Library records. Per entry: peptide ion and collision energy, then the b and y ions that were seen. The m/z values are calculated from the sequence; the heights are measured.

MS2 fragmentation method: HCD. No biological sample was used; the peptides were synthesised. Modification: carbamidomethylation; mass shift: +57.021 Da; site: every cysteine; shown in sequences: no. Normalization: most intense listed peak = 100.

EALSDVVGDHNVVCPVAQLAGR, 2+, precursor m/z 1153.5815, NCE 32
175.119 / 10 (y1)
201.087 / 15 (b2)
232.140 / 15 (y2)
303.178 / 21 (y3)
314.171 / 9 (b3)
401.203 / 8 (b4)
416.262 / 18 (y4)
516.230 / 24 (b5)
544.320 / 21 (y5)
615.298 / 10 (b6)
615.357 / 25 (y6)
710.878 / 22 (y13^2+)
714.367 / 6 (b7)
768.391 / 4 (y14^2+)
796.902 / 21 (y15^2+)
811.478 / 93 (y8)
846.436 / 35 (y16^2+)
886.415 / 8 (b9)
895.970 / 30 (y17^2+)
953.484 / 14 (y18^2+)
971.509 / 100 (y9)
997.000 / 22 (y19^2+)
1023.474 / 18 (b10)
1053.542 / 19 (y20^2+)
1070.578 / 85 (y10)
1089.060 / 4 (y21^2+)
1137.517 / 29 (b11)
1169.646 / 44 (y11)
1236.585 / 28 (b12)
1283.689 / 68 (y12)
1335.654 / 25 (b13)
1420.748 / 52 (y13)
1495.685 / 13 (b14)
1535.775 / 13 (y14)
1592.796 / 76 (y15)
1691.865 / 31 (y16)
1790.933 / 4 (y17)
1905.960 / 4 (y18)
1992.992 / 4 (y19)

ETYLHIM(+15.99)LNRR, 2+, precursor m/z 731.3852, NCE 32
175.119 / 100 (y1)
231.098 / 20 (b2)
331.220 / 7 (y2)
394.161 / 33 (b3)
558.347 / 7 (y4)
644.304 / 47 (b5)
666.864 / 20 (y10^2+)
705.382 / 13 (y5)
757.388 / 27 (b6)
1287.651 / 13 (b10)

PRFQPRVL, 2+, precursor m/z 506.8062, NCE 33
132.102 / 52 (y1)
231.170 / 19 (y2)
254.161 / 48 (b2)
265.148 / 7 (b4^2+)
391.725 / 94 (b6^2+)
401.230 / 27 (b3)
441.259 / 27 (b7^2+)
458.280 / 17 (y7^2+)
484.324 / 52 (y4)
529.288 / 68 (b4)
612.383 / 21 (y5)
759.451 / 100 (y6)

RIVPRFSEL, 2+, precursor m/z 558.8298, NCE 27
132.102 / 15 (y1)
261.145 / 2 (y2)
270.192 / 7 (b2)
311.711 / 37 (b5^2+)
348.177 / 7 (y3)
369.261 / 46 (b3)
385.245 / 10 (b6^2+)
428.761 / 9 (b7^2+)
493.283 / 100 (b8^2+)
495.245 / 3 (y4)
622.415 / 4 (b5)
748.399 / 26 (y6)
847.467 / 24 (y7)
960.551 / 43 (y8)